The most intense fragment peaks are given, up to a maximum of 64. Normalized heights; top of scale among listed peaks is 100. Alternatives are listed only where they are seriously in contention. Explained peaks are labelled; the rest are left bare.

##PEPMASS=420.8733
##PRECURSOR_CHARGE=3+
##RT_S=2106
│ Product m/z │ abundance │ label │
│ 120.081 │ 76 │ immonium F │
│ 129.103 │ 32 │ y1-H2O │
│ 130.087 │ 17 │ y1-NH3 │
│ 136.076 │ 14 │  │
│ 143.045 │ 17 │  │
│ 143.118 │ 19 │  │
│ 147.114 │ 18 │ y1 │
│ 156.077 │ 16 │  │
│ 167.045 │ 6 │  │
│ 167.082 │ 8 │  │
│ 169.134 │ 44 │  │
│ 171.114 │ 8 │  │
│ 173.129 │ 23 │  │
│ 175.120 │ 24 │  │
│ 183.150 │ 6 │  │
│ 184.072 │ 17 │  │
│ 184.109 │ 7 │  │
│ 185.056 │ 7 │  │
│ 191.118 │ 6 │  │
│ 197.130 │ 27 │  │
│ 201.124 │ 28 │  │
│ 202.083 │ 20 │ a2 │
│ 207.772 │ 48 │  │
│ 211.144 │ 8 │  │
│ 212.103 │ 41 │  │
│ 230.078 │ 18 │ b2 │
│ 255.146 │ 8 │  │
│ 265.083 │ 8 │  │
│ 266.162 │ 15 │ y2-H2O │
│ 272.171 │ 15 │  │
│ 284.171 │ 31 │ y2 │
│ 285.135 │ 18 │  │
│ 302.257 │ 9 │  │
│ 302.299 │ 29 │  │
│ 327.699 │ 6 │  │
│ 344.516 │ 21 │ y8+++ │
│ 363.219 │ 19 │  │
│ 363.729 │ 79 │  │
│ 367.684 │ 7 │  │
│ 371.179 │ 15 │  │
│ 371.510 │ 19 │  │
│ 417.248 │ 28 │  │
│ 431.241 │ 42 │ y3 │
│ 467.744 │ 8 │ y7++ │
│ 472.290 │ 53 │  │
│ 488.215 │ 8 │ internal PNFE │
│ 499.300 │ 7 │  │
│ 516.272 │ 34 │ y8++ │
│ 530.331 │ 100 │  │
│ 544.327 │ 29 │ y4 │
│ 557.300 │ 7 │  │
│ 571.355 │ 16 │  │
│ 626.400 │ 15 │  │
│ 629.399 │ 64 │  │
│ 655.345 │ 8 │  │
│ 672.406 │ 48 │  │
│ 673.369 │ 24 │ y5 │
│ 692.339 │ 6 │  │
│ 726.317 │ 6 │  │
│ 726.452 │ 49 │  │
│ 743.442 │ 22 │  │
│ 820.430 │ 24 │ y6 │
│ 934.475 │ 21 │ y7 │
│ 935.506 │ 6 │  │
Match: NDPNFEIFHK
Chance of being right: 99%
Also possible: none
Elemental formula: C58H81N15O17
Monoisotopic mass: 1259.5935 Da
Mass error: +3.6 ppm
Intensity explained: 30%
Bonds covered: 8 of 9
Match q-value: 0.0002
Neutral mass: 1259.598 Da
Residues the ladder does not order: N1-D2
Further peaks fit a co-eluting peptide: IPVIIER, 2+, precursor 420.27. Ions: y1 175.12, b2 211.14, y3 417.25, y4 530.33, y5 629.40, y6 726.45

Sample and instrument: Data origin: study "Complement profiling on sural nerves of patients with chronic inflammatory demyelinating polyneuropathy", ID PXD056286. The material is from Homo sapiens. Sample details: material: sural nerve. The enzyme used for digestion was trypsin. Measured on Q Exactive HF (HCD).